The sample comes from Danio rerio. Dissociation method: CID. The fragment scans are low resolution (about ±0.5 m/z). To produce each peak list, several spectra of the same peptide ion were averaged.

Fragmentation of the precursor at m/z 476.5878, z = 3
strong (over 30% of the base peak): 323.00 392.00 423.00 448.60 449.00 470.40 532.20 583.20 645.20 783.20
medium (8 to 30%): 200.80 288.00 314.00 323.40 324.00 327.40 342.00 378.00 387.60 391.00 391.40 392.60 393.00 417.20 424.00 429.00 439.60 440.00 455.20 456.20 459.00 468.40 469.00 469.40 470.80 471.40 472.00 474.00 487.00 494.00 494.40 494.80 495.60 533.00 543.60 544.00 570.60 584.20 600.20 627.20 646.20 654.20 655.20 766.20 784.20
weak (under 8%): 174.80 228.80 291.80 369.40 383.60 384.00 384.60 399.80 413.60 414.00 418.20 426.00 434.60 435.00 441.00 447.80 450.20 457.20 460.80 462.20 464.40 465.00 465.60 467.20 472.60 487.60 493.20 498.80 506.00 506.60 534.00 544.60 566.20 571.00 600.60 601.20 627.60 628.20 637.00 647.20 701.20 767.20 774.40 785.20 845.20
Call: NNLLQAELDELR [0.99]
Modified residues: none; Explained intensity: 53%; Backbone bonds with an ion: 9 of 11
Matched peaks: y2 at 288.00; y3 at 417.20; y4 at 532.20; y5 at 645.20; y5²⁺ at 323.00; y6 at 774.40; y6²⁺ at 387.60; y7 at 845.20; y7²⁺ at 423.00; y9²⁺ at 543.60; y10²⁺ at 600.20; b3 at 342.00; b4 at 455.20; b5 at 583.20; b6 at 654.20; b7 at 783.20; b7²⁺ at 392.00; b8²⁺ at 448.60; b10²⁺ at 570.60; a3 at 314.00; b11²⁺ or y5-H2O at 627.20; p-H2O³⁺ at 470.40; y3 isotope at 418.20; b5 isotope at 584.20; y5 isotope at 646.20; b6 isotope at 655.20; b7 isotope at 784.20